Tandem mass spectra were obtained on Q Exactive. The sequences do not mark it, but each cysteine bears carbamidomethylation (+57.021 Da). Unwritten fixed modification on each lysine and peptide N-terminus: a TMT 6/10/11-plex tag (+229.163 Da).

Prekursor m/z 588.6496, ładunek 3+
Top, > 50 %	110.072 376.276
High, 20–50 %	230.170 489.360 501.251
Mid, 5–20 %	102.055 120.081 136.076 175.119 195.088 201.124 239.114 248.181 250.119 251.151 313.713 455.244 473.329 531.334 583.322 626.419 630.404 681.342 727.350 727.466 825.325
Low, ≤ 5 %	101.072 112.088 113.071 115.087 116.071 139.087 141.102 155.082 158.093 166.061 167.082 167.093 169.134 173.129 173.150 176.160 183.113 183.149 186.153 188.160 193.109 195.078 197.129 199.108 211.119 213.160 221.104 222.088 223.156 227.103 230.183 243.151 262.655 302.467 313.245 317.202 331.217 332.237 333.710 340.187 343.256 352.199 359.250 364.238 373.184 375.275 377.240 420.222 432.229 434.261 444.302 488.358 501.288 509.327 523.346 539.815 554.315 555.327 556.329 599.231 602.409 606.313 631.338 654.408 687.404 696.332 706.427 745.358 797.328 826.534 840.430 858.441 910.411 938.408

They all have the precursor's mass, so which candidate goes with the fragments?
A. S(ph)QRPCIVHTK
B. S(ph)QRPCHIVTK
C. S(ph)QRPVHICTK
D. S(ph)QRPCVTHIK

Choice D (S(ph)QRPCVTHIK).

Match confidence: very high
Assigned peaks: 101.072 -> imm Q | 110.072 -> imm H | 112.088 -> imm R-NH3 | 173.129 -> internal VT-CO | 183.113 -> internal VT-H2O | 201.124 -> internal VT | 211.119 -> internal TH-CO | 221.104 -> internal TH-H2O | 223.156 -> internal HI-CO | 230.170 -> cleaved tag | 239.114 -> internal TH | 251.151 -> internal HI | 313.713 -> y(3)²⁺ | 352.199 -> internal THI | 359.250 -> y(1)-NH3 | 364.238 -> y(4)²⁺ | 376.276 -> y(1) | 489.360 -> y(2) | 626.419 -> y(3) | 727.466 -> y(4) | 826.534 -> y(5) | 840.430 -> b(5)-H3PO4 | 910.411 -> a(5) | 938.408 -> b(5)